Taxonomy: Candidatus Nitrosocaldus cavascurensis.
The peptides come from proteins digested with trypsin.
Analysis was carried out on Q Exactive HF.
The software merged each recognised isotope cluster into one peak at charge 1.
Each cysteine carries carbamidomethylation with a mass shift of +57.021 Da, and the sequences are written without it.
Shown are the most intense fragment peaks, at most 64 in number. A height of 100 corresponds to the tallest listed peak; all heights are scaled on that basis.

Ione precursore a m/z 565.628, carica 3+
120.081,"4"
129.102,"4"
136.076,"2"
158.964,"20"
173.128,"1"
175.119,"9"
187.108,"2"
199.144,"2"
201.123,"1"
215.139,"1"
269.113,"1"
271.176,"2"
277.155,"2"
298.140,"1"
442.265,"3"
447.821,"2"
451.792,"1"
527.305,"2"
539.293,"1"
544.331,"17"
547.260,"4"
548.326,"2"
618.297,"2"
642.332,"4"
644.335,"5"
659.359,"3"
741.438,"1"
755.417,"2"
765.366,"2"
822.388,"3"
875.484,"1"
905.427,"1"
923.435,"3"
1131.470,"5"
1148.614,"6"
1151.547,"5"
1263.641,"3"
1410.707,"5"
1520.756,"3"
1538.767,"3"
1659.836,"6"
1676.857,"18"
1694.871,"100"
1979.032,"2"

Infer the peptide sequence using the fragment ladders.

In neutral form, the 3+ precursor at m/z 565.628 has a mass of 1693.862 Da.

y-ion series, C-terminus onward, starting at 19.018 (water plus a proton):
y1 175.119: +156.101 = R
y? 544.331: +369.212 = residues not identified by this step
y? 659.359: +115.028 = D
y? 1148.614: +489.255 = residues not identified by this step
y? 1263.641: +115.027 = D
y? 1410.707: +147.066 = F
MH+ minus the last y ion: 284.16 = maybe Q + R; order not shown

b series, read from the N-terminus, starting from a proton (1.007):
b? 547.260: +546.253 = residues not identified by this step
b? 618.297: +71.037 = A
b? 765.366: +147.069 = F
b? 822.388: +57.022 = G
b? 923.435: +101.047 = T
b? 1151.547: +228.112 = maybe D + L/I, or E + V, or M + P; order not shown
b? 1520.756: +369.209 = residues not identified by this step
From: last b ion; to: whole peptide (MH+ - H2O); difference: 156.10 = R

Joining the ladders at b 923.435 and y 659.359: 113.08 = L/I

Combined: [284.16 Da]FDAFGTLD[369.209 Da]R. These steps give only the mass of each gap. Leu and Ile weigh the same, so both are written L.

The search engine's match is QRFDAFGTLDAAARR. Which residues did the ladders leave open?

Gap 284.16 -> QR (284.160)
Gap 369.209 -> AAAR (369.212)
Calculated mass 1693.865 Da; observed 1693.862 Da.

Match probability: 0.98
Ion assignments: parent = 1694.871 | y5 = 544.331 | y1 = 175.119 | y11 = 1148.614 | b10 = 1151.547 | y13 = 1410.707 | y6-NH3 = 642.332 | imm(F) = 120.081 | b4 = 547.260 | b7 = 822.388 | y12 = 1263.641 | y6 = 659.359 | b14 = 1520.756 | b8 = 923.435 | y5-NH3 = 527.305 | b6 = 765.366 | b5 = 618.297 | y7-NH3 = 755.417 | y10²⁺ = 539.293 | b8-H2O = 905.427